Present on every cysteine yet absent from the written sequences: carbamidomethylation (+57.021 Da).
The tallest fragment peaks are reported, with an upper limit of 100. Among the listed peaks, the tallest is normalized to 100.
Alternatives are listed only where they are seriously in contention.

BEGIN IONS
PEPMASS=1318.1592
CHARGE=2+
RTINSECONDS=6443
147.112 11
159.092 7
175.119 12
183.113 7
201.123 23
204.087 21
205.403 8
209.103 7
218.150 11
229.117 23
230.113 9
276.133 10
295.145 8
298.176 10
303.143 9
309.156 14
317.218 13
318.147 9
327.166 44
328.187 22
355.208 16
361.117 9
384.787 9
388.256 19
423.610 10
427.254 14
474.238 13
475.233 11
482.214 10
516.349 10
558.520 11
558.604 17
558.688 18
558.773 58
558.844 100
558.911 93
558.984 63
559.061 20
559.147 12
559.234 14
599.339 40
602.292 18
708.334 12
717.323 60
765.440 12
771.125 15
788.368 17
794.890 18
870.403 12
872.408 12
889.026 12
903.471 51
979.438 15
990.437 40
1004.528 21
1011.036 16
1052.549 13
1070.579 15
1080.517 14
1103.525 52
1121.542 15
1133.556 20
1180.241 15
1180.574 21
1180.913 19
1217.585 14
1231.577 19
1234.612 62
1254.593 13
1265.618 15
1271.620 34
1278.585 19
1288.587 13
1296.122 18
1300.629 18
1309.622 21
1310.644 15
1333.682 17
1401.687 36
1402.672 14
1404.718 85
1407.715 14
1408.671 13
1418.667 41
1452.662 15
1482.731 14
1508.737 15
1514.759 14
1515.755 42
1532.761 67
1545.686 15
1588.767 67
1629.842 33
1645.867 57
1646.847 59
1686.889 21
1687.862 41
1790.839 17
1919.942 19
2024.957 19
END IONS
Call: PTQFQDCIIQGLTETGTDLEAVAK
Assignment confidence: good, 90%
Formula: C113H183N29O41S
Precursor mass error: +7.3 ppm
Cleavages seen: 16 of 23
Protein: eIF5-mimic protein 2 (BZW1, Q7L1Q6)
Protein's organism: Homo sapiens
What each peak is: 1404.718 is y14 | 1532.761 is y15 | 1234.612 is y12 | 717.323 is b6 | 1645.867 is y16 | 1103.525 is b9 | 903.471 is y9 | 327.166 is b3 | 1515.755 is y15-NH3 | 990.437 is b8 | 1401.687 is b12 | 201.123 is y2-NH3 | 1309.622 is prec-NH3²⁺ | 1004.528 is y10 | 1133.556 is y11 | 388.256 is y4 | 1231.577 is b10 | 602.292 is b5 | 1217.585 is y12-NH3 | 309.156 is b3-H2O | 1514.759 is y15-H2O | 1288.587 is b11 | 317.218 is y3 | 474.238 is b4 | 218.150 is y2 | 147.112 is y1

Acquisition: The sample material stems from Homo sapiens. Sample conditions: strain: NB4; material: cells; medium: RPMI-1640; method: label-free nanoLC-MS/MS, Q Exactive, Top10 HCD. The spectra were recorded with HCD fragmentation.